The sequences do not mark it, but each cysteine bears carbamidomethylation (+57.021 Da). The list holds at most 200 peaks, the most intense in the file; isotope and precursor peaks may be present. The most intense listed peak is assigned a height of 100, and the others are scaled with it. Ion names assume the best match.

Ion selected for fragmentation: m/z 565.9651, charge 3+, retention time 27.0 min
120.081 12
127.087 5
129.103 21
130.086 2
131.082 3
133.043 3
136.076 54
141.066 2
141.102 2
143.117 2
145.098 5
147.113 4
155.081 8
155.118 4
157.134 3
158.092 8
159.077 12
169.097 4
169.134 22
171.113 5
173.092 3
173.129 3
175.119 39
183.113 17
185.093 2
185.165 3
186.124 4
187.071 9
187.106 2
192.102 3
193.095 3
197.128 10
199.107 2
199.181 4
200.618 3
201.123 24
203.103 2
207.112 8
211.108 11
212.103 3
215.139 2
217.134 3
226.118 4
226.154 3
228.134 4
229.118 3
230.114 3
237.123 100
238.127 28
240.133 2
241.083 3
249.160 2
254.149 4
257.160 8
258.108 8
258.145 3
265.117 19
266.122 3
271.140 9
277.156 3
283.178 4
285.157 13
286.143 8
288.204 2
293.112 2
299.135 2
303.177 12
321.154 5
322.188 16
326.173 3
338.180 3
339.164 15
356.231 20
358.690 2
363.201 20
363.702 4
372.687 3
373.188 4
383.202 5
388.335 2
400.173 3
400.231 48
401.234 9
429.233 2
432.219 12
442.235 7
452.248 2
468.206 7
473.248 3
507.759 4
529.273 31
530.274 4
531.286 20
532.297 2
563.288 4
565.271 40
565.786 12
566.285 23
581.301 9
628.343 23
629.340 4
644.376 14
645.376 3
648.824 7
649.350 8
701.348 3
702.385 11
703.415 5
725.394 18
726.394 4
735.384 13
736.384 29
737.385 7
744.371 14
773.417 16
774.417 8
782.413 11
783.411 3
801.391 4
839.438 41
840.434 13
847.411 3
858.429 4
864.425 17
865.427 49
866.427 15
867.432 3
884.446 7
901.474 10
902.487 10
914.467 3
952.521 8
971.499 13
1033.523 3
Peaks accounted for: 136.076 = Imm-Y | 400.231 = y3 | 839.438 = y8 | 175.119 = y1 | 529.273 = y4 | 628.343 = y5 | 363.201 = y6 2+ | 725.394 = y6 | 744.371 = b6 | 971.499 = b9 | 303.177 = y2 | 782.413 = y7 | 401.234 = y3 isotope | 581.301 = b5 | 158.092 = y1-NH3 | 952.521 = y9 | 383.202 = y3-NH3 | 726.394 = y6 isotope | 563.288 = b5-H2O | 254.149 = internal GPV | 530.274 = y4 isotope | 228.134 = internal LGG | 363.702 = y6 2+ isotope | 258.145 = b2 | 212.103 = internal GGP | 200.618 = y3 2+ | 372.687 = b6 2+ | 326.173 = internal PVE | 783.411 = y7 isotope | 914.467 = b8 | 240.133 = b2-H2O | 429.233 = b7 2+
Sequences that fit:
#1 KEHSVYLGGPVEPQR: 99%
Modifications: none
Chemical formula: C75H118N22O23
Precursor mass error: -0.3 ppm
Share of listed intensity explained: 31%
Bonds covered: 11 of 14
Protein match: UPF0301 protein MXAN_2022 (MXAN_2022, Q1DAS2)
Residues: 64-78
Taxon: Myxococcus xanthus
Precursor neutral mass: 1694.873 Da
Order not fixed by the main ion series: K1-E2, H3-V5

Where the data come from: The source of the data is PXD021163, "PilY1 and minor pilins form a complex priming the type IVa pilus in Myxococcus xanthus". Material from Myxococcus xanthus DK 1622 was analysed. Digestion enzyme: trypsin. Spectrometer: Q Exactive.